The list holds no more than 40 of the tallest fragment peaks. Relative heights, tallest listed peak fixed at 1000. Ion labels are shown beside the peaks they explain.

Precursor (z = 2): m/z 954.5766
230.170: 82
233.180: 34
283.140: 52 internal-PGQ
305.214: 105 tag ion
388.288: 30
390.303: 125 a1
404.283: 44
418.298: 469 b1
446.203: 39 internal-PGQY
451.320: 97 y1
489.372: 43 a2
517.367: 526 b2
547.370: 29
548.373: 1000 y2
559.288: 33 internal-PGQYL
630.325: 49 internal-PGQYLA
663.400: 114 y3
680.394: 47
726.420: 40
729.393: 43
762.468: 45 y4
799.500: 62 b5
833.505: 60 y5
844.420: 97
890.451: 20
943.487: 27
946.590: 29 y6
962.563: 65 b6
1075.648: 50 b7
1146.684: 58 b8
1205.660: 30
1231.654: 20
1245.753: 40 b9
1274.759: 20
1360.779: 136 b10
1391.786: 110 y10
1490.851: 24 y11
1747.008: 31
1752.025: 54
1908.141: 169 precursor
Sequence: [TMTpro]-IVPGQYLAVDPK[TMTpro]
Match confidence: very strong, 99%
Could also be: n/a
Elemental formula: C77[13C]14H148N16[15N]4O23; Calculated mass: 1907.1377 Da; Precursor mass error: +0.5 ppm; Matched intensity: 84%; Bonds covered: 9 of 11; Neutral mass: 1907.139 Da; Order not shown by the fragments: P3-Q5

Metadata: Sampled organism(s): Python bivittatus. Conditions of this sample: material: heart ventricle tissue; mixed: pooled feeding timepoints (TMT multiplex). Protease used: trypsin. Instrument: Q Exactive HF-X. Note that fragments of known charge are reported as if singly charged.